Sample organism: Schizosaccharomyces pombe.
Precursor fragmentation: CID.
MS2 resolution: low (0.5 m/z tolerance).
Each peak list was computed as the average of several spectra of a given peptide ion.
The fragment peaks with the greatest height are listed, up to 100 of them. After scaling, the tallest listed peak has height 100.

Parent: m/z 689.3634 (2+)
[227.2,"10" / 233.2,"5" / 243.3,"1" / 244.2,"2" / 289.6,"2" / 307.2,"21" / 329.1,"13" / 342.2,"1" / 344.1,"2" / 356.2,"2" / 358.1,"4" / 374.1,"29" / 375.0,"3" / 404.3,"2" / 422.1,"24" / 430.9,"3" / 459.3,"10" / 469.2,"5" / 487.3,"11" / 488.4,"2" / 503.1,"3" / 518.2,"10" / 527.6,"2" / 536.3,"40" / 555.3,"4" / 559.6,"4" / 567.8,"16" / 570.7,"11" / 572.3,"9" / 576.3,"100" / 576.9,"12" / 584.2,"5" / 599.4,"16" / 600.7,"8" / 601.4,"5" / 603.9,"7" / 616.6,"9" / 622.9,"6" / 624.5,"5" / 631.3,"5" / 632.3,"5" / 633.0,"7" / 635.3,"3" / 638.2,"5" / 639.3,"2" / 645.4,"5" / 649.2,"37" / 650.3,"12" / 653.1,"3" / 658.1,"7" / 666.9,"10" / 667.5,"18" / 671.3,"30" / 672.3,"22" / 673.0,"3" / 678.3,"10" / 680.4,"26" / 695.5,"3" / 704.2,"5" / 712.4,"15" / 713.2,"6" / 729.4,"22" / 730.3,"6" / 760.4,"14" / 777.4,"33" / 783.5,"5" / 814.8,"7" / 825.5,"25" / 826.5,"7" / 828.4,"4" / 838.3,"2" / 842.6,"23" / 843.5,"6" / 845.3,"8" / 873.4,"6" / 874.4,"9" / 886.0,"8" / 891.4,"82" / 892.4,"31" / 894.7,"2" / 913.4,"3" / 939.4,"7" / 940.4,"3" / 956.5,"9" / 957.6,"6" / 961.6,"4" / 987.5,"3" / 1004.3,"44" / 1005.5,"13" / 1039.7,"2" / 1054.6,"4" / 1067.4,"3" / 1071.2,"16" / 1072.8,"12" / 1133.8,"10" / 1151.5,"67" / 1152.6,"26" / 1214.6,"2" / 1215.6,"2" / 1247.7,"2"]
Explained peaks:
307.2: y(2)+ +C(+57.02)K
422.1: y(3)+ +D
536.3: y(4)+ +N
649.2: y(5)+ +I
777.4: y(6)+ +Q
891.4: y(7)+ +N
1004.3: y(8)+ +I
1151.5: y(9)+ +F
576.3: y(9)++
227.2: b(2)+ +LI
374.1: b(3)+ +F
487.3: b(4)+ +I
601.4: b(5)+ +N
729.4: b(6)+ +Q
842.6: b(7)+ +I
956.5: b(8)+ +N
518.2: y(4)-H2O+
631.3: y(5)-H2O+
632.3: y(5)-NH3+
873.4: y(7)-H2O+
874.4: y(7)-NH3+
987.5: y(8)-NH3+
356.2: b(3)-H2O+
469.2: b(4)-H2O+
712.4: b(6)-NH3+
825.5: b(7)-NH3+
939.4: b(8)-NH3+
1054.6: b(9)-NH3+
1214.6: b(10)-NH3+
459.3: a(4)+
680.4: p-H2O++
375.0: b(3)+ 13C
488.4: b(4)+ 13C
650.3: y(5)+ 13C
730.3: b(6)+ 13C
826.5: b(7)-NH3+ 13C
843.5: b(7)+ 13C
892.4: y(7)+ 13C
940.4: b(8)-NH3+ 13C
957.6: b(8)+ 13C
1152.6: y(9)+ 13C
Putative IDs:
* LIFINQINDC(+57.02)K, 0.99
Monoisotopic mass: 1376.7122 Da
Residues whose order the peaks leave open: C10-K11